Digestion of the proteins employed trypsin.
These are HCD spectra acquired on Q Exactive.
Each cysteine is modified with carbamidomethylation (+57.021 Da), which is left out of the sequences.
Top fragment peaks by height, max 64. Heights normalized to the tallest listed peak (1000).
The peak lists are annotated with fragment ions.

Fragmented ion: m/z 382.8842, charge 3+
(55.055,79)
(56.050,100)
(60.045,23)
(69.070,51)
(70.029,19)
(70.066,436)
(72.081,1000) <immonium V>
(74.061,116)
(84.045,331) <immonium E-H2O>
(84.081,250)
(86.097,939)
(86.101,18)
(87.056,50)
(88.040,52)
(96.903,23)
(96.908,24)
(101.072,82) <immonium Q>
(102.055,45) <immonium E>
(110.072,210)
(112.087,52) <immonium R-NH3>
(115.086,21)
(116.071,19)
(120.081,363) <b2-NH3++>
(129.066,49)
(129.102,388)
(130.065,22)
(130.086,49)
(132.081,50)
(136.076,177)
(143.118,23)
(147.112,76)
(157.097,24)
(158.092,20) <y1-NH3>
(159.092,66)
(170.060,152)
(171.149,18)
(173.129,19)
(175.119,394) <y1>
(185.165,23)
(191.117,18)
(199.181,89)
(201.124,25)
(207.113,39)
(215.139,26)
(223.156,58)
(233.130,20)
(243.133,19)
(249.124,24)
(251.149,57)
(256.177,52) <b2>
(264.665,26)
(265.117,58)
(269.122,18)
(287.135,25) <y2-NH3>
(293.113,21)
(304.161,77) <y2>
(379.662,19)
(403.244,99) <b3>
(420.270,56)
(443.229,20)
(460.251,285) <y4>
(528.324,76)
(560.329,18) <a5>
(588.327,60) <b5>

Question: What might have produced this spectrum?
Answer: RVFQGVGVER - 99%

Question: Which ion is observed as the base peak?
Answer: The annotation at m/z 72.081 is immonium V, which stands for the immonium ion of valine.

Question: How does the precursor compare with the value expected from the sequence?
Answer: The computed m/z is 382.8841; the error is therefore +0.2 ppm.

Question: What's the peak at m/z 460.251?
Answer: The peak at m/z 460.251 is y4: the last 4 residues (GVER), charge 1+.

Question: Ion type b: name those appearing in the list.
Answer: b2, b3 and b5.